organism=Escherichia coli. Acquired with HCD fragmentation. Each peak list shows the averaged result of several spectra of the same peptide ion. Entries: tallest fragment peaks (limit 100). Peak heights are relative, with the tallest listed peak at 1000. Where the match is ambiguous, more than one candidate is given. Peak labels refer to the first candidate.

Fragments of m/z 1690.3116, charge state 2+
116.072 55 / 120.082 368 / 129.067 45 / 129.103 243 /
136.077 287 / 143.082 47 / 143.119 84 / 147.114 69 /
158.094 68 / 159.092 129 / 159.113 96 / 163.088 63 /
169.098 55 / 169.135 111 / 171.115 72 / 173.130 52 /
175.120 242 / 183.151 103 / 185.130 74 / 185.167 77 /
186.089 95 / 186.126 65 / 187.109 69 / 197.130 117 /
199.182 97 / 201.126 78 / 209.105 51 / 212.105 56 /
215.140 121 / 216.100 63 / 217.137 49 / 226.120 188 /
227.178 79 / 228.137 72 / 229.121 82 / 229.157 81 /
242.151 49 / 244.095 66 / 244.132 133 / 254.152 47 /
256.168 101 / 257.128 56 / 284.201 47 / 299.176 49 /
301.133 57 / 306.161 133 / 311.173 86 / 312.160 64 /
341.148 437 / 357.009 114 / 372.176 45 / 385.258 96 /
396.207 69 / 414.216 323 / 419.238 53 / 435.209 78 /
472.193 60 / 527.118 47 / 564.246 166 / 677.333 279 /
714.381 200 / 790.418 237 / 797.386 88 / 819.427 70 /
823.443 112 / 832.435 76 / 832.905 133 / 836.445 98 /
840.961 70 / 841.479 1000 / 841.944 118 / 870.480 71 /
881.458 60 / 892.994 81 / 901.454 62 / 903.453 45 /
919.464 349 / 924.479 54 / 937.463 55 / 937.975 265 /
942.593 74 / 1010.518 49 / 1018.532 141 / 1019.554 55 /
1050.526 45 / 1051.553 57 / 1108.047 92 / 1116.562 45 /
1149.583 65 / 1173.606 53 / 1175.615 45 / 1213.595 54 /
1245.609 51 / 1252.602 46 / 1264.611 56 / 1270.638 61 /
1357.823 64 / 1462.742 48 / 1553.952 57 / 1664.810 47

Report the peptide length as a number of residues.
A total of 28 residues.

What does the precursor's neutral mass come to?
The calculation (m/z − 1.00728) × 2 returns 3378.609 Da.

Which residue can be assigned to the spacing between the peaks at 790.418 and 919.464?
The gap equals 129.046 and corresponds to glutamate (E), which has a residue mass of 129.043.

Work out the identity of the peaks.
175.120 y1, 306.161 y2, 435.209 y3, 564.246 y4, 677.333 y5, 790.418 y6, 919.464 y7, 1018.532 y8, 414.216 b3, 1270.638 b11, 1664.810 b14, 832.905 b14(2+), 937.975 b16(2+), 1050.526 b18(2+), 1108.047 b19(2+), 158.094 y1-NH3, 901.454 y7-H2O, 396.207 b3-H2O, 1252.602 b11-H2O, 341.148 int(PQD), 372.176 int(IEE), 419.238 int(HAPI), 136.077 immonium Y, 159.092 immonium W

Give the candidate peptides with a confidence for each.
LYHPISGIEMEWHAPIPQDM(ox)VELIEEMR
Confidence in the match: highly likely, 90%
Other contenders: LYHPISGIEMEWHAPIP(ox)QDMVELIEEMR - less likely, 5%

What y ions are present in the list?
y1, y2, y3, y4, y5, y6, y7 and y8.

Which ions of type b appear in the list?
b3, b11, b14, b16, b18 and b19.